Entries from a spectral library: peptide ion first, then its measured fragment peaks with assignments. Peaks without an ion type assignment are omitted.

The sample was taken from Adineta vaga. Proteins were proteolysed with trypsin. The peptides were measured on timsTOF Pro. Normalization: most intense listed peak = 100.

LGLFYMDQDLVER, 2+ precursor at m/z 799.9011
256.202; 5% [a3]
261.159; 7% [LF internal]
284.197; 31% [b3]
304.161; 4% [y2]
311.140; 10% [FY internal]
318.182; 9% [GLF internal]
403.233; 13% [y3]
403.271; 25% [a4]
424.223; 7% [LFY internal]
431.270; 12% [b4]
481.248; 9% [GLFY internal]
516.315; 20% [y4]
566.336; 23% [a5]
584.769; 13% [y9²⁺]
594.329; 18% [b5]
631.337; 25% [y5]
658.306; 20% [y10²⁺]
714.850; 7% [y11²⁺]
742.369; 7% [y6-NH3]
743.357; 6% [y12²⁺]
759.400; 47% [y6]
790.888; 9% [prec-H2O²⁺]
840.391; 6% [b7]
874.426; 97% [y7]
1005.465; 100% [y8]
1168.529; 91% [y9]
1315.597; 23% [y10]
ID confidence: very high, 99%

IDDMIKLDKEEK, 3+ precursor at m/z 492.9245
242.185; 3% [IK internal]
258.145; 4% [y2-H2O]
344.145; 6% [b3]
357.212; 12% [KLD internal]
362.102; 16% [DDM internal]
387.188; 4% [y3-H2O]
405.197; 5% [y3]
436.740; 4% [y7-NH3²⁺]
470.299; 4% [IKLD internal]
515.287; 9% [y4-H2O]
533.293; 13% [y4]
624.828; 31% [y10²⁺]
648.321; 18% [y5]
673.337; 16% [y11-H2O²⁺]
682.341; 100% [y11²⁺]
716.367; 10% [b6]
743.389; 14% [y6-H2O]
761.404; 42% [y6]
889.502; 50% [y7]
ID confidence: very high, 99%

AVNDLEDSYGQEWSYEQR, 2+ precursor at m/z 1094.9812
286.156; 43% [y2-NH3]
303.180; 20% [y2]
400.181; 31% [b4]
432.223; 71% [y3]
472.205; 24% [NDLE internal]
642.308; 62% [b6]
682.320; 100% [y5]
739.327; 21% [b7-H2O]
740.320; 22% [b7-NH3]
757.343; 22% [b7]
844.375; 44% [b8]
868.388; 50% [y6]
1007.421; 55% [b9]
1085.982; 45% [prec-H2O²⁺]
1086.469; 62% [prec-NH3²⁺]
1125.514; 23% [y8]
1192.534; 30% [b11]
1432.617; 23% [y11]
1507.667; 22% [b13]
1594.675; 27% [b14]
ID confidence: very high, 99%

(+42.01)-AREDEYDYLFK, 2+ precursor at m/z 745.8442
294.181; 35% [y2]
407.264; 15% [y3]
461.189; 3% [b7²⁺]
514.228; 16% [b4]
542.708; 7% [b8²⁺]
570.331; 43% [y4]
599.261; 5% [b9²⁺]
643.266; 18% [b5]
685.359; 4% [y5]
736.837; 16% [prec-H2O²⁺]
806.330; 7% [b6]
921.359; 100% [b7]
977.454; 10% [y7]
1084.419; 42% [b8]
1092.506; 4% [y8]
1169.510; 9% [a9]
1197.504; 51% [b9]
1344.581; 6% [b10]
1345.574; 7% [b10 isotope]
ID confidence: very high, 99%

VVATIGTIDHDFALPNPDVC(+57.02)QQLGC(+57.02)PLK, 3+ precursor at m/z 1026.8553
353.217; 4% [b4-H2O]
357.252; 11% [y3]
371.230; 5% [b4]
385.243; 3% [VATI internal]
424.184; 6% [PNPD internal]
466.306; 7% [b5-H2O]
484.315; 4% [b5]
517.278; 8% [y4]
523.253; 4% [PNPDV internal]
541.336; 4% [b6]
574.304; 18% [y5]
661.838; 3% [b13-H2O²⁺]
670.845; 11% [b13²⁺]
671.349; 13% [b13²⁺ isotope]
687.382; 10% [y6]
707.844; 50% [y12²⁺]
727.386; 9% [b14²⁺]
804.882; 5% [y14-NH3²⁺]
805.381; 8% [y14-NH3²⁺ isotope]
813.394; 100% [y14²⁺]
815.448; 8% [y7]
832.937; 5% [b16²⁺]
833.439; 6% [b16²⁺ isotope]
869.933; 12% [y15²⁺]
943.501; 6% [y8]
1021.172; 4% [prec-NH3³⁺]
1021.509; 15% [prec-NH3³⁺ isotope]
1103.534; 19% [y9]
1196.576; 3% [b22²⁺]
1202.604; 4% [y10]
1298.107; 3% [y23²⁺]
1340.688; 10% [b13]
1414.685; 5% [y12]
1415.685; 7% [y12 isotope]
1440.711; 3% [y26²⁺]
1441.213; 6% [y26²⁺ isotope]
1453.773; 19% [b14]
1454.772; 20% [b14 isotope]
1625.776; 5% [y14]
ID confidence: very high, 99%

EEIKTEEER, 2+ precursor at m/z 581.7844
241.077; 5% [b2-H2O]
259.095; 9% [b2]
304.161; 10% [y2]
396.201; 12% [y6²⁺]
452.740; 19% [y7²⁺]
500.275; 4% [b4]
508.255; 8% [y8-H2O²⁺]
517.266; 4% [y8²⁺]
562.255; 23% [y4]
572.779; 48% [prec-H2O²⁺]
601.323; 8% [b5]
645.287; 6% [y5-H2O]
663.295; 100% [y5]
773.378; 5% [y6-H2O]
791.390; 63% [y6]
841.384; 3% [b7-H2O]
859.409; 6% [b7]
886.455; 3% [y7-H2O]
904.473; 29% [y7]
ID confidence: very high, 99%